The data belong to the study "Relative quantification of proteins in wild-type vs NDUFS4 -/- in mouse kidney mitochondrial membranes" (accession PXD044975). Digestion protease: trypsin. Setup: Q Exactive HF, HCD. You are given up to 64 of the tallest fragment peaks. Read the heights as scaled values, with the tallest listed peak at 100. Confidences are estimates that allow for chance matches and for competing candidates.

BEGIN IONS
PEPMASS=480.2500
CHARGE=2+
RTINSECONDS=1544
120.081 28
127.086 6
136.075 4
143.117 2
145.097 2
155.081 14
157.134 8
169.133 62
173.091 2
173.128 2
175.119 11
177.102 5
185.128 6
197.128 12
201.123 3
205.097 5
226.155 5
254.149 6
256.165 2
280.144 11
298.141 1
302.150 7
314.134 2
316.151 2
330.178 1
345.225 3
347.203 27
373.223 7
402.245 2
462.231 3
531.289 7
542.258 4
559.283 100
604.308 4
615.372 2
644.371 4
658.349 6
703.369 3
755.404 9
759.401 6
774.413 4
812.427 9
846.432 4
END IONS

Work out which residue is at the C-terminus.
Residue: arginine (R).

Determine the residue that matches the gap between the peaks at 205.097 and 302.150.
The two peaks differ by 97.053; this matches proline (P), residue mass 97.053.

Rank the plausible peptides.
{"FGPVPDTAR": "high, 99%"}

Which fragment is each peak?
120.081 (F immonium), 127.086 (int GP-CO), 145.097 (int TA-CO), 155.081 (int GP), 169.133 (int PV-CO), 173.091 (int TA), 175.119 (y1), 177.102 (a2), 197.128 (int PV), 205.097 (b2), 254.149 (int GPV), 280.144 (y5^2+), 302.150 (b3), 314.134 (int PDT), 330.178 (y3-NH3), 347.203 (y3), 462.231 (y4), 542.258 (y5-NH3), 559.283 (y5), 658.349 (y6), 755.404 (y7), 812.427 (y8)

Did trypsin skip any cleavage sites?
None.

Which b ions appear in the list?
b2 and b3.